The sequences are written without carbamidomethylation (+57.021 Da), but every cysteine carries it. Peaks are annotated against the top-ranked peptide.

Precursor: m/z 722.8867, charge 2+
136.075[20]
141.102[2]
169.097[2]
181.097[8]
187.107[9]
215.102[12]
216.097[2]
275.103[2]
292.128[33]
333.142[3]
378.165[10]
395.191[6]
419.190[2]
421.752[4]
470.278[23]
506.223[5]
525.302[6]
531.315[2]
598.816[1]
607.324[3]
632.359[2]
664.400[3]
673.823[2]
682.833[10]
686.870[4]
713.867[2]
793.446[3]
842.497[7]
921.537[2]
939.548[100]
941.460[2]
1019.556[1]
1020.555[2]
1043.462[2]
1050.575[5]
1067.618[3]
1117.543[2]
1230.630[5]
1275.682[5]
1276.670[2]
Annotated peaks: 531.32 y5; 632.36 y6 +T; 842.50 y8 +PL; 421.75 y8 2+; 939.55 y9 +P; 470.28 y9 2+; 215.10 b2 +DV; 378.17 b3 +Y; 506.22 b4 +Q; 921.54 y9-H2O; 1050.58 y10-NH3; 525.30 y10-H2O 2+; 607.32 y11-NH3 2+; 187.11 a2; 292.13 internal-YQ; 136.08 imm Y
Putative IDs: {"DVYQPPLTAAIEK": "confident, 99%"}
PTMs: none
Formula: C66H105N15O21
Theoretical neutral mass: 1443.7609 Da
Observed mass: 1443.759 Da
Order not fixed by the main ion series: D1-V2, P6-L7, A9-K13

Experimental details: Conditions of this sample: run type: standard. The fragmentation method was HCD. The sample consists of synthetic peptides.